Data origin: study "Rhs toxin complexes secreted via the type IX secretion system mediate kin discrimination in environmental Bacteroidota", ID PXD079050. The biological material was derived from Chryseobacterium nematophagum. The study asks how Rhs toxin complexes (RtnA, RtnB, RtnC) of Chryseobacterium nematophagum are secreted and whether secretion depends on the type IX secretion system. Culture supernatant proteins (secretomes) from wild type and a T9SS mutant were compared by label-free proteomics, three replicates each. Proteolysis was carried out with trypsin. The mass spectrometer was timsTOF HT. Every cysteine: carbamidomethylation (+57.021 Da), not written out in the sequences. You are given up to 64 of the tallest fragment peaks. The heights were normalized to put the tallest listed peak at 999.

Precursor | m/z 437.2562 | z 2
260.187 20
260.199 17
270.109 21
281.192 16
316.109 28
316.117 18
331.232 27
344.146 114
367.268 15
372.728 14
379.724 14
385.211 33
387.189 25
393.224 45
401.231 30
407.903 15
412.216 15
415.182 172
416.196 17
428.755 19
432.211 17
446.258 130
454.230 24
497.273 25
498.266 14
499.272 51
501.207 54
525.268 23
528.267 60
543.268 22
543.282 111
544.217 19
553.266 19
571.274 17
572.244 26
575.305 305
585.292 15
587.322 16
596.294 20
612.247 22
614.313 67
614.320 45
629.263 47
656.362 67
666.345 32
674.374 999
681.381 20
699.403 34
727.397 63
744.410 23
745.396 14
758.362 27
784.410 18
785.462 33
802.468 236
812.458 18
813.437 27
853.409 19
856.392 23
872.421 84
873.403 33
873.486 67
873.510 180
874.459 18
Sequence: AKVEDAIK
Chance of being right: 90%
Modifications: none
Chemical formula: C38H68N10O13
Precursor error: +1.3 ppm
Intensity explained: 69%
Cleavages seen: 7 of 7
Annotation:
260.199 → y2
281.192 → b3-18
316.117 → internal EDA
331.232 → y3
344.146 → internal VED
393.224 → y7-17^2+
415.182 → internal VEDA
446.258 → y4
525.268 → b5-18
543.282 → b5
575.305 → y5
596.294 → b6-18
614.313 → b6
656.362 → y6-18
674.374 → y6
699.403 → a7
727.397 → b7
802.468 → y7
873.510 → precursor